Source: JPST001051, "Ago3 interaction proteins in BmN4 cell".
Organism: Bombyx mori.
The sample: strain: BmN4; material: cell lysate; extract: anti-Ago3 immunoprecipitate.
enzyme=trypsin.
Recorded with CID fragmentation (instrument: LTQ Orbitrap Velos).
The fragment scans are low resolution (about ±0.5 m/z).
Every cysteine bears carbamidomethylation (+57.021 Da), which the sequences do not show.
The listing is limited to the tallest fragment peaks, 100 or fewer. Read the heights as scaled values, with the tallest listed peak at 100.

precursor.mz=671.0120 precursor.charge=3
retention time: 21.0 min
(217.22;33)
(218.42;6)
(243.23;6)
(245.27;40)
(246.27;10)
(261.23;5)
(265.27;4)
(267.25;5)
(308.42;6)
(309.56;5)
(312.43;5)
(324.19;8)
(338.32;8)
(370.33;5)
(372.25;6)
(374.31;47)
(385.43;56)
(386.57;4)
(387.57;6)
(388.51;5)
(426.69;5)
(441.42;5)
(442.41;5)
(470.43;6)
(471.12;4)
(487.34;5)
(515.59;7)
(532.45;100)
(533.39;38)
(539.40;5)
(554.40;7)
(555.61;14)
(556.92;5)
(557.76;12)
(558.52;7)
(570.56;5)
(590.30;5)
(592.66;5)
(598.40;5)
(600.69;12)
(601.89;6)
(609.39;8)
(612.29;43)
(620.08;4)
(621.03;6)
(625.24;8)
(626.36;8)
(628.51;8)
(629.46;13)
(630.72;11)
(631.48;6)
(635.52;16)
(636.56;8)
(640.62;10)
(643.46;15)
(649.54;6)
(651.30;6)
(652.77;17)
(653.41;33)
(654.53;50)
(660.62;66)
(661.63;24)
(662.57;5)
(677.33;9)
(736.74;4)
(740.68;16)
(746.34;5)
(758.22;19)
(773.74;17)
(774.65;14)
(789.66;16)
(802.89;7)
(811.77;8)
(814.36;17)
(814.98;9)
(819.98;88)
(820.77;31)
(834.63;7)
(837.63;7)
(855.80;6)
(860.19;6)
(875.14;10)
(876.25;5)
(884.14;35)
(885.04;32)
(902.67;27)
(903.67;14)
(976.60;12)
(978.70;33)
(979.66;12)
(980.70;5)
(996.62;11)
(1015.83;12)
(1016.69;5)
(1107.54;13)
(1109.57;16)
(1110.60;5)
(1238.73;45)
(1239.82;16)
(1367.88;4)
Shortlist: {"LMEPCDHILEIQFPLR": "99%"}
Elemental formula: C90H143N23O25S2
Monoisotopic mass: 2010.0067 Da
Matched intensity: 46%
Cleavages seen: 9 of 15
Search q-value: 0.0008
From protein: glutamate dehydrogenase [NAD(P)(+)] (692939, Q2F5R4)
Protein positions: 104-119
Precursor neutral mass: 2010.014 Da
Matched peaks: y3 = 385.43; y4 = 532.45; y5 = 660.62; y6 = 773.74; y7 = 902.67; y8 = 1015.83; y14 2+ = 884.14; b2 = 245.27; b3 = 374.31; b6 = 746.34; b8 = 996.62; b9 = 1109.57; b9 2+ = 555.61; b10 = 1238.73; b10 2+ = 620.08; b12 2+ = 740.68; b13 2+ = 814.36; y5-NH3 = 643.46; y14-H2O 2+ = 875.14; a2 = 217.22; y3 isotope = 386.57; y4 isotope = 533.39; y5 isotope = 661.63; y7 isotope = 903.67; y8 isotope = 1016.69; b9 isotope = 1110.60; b10 isotope = 1239.82